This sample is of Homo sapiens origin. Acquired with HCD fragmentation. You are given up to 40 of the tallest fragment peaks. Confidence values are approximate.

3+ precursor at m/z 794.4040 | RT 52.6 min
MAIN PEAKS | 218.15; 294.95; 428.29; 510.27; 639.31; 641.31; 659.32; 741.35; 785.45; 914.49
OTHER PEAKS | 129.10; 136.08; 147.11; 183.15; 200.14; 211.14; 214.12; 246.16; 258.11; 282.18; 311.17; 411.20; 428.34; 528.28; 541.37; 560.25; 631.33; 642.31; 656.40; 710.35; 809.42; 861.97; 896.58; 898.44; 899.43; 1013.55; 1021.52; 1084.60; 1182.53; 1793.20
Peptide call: GGVMSGAVPAAAAQEAVEEDIPIAK [almost certain]
Modifications: none
Elemental formula: C102H169N27O36S
Monoisotopic mass: 2380.1944 Da
Precursor mass error: -1.8 ppm
Matched intensity: 67%
Protein match: Large ribosomal subunit protein bL12m (MRPL12, P52815)
Location: 101-125
Species: Homo sapiens
Ion assignments:
ion	m/z
y4	428.29
b8	659.32
b8-H2O	641.31
y8	914.49
PAAAAQ internal	510.27
y7	785.45
y2	218.15
b3	214.12
y9	1013.55
y5	541.37
y1	147.11
b7	560.25
y6	656.40
y2-H2O	200.14
QE internal	258.11
y10	1084.60
PIA internal	282.18
IP internal	211.14
b11	898.44
IP-CO internal	183.15
y1-H2O	129.10
PAAA internal	311.17